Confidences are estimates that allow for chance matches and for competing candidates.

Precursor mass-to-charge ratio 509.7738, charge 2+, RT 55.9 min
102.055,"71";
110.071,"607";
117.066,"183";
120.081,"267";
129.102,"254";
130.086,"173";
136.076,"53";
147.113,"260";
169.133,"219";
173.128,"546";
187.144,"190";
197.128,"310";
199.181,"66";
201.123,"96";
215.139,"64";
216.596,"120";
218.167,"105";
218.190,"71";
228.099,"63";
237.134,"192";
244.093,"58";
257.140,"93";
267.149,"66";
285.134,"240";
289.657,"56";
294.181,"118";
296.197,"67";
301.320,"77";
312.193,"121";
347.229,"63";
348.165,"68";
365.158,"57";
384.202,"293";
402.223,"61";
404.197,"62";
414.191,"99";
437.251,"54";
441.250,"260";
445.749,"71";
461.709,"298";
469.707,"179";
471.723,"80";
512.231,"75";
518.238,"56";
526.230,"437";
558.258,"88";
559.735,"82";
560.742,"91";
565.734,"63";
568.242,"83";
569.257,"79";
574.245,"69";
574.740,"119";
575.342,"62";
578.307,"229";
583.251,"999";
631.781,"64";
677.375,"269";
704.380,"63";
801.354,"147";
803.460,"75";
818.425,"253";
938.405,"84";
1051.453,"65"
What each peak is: 147.113 [y1] | 347.229 [y3] | 575.342 [y5] | 704.380 [y6] | 818.425 [y7] | 201.123 [b2] | 129.102 [y1-H2O] | 130.086 [y1-NH3] | 173.128 [a2] | 102.055 [Imm-E]
Proposed sequence: SLNELDSLK
P(correct): 0.99
Modified residues: none; Formula: C43H75N11O17; Mass error: -1.2 ppm; Matched intensity: 18%; Bond coverage: 5 of 8; Source protein: Oxysterol-binding protein 2 (Osbp2, Q5QNQ6); Residues: 331-339; Species: Mus musculus; Precursor neutral mass: 1017.533 Da

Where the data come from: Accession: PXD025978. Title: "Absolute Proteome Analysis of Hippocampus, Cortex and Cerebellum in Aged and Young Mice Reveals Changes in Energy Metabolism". The sample is from Mus musculus. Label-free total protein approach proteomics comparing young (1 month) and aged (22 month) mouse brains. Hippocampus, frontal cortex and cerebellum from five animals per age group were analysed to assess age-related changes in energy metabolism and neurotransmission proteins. Recorded for this sample: strain: C57BL/10J; extract: SDS lysate, MED FASP LysC and trypsin digest. For digestion, trypsin was used. Data were collected with HCD fragmentation on Q Exactive HF.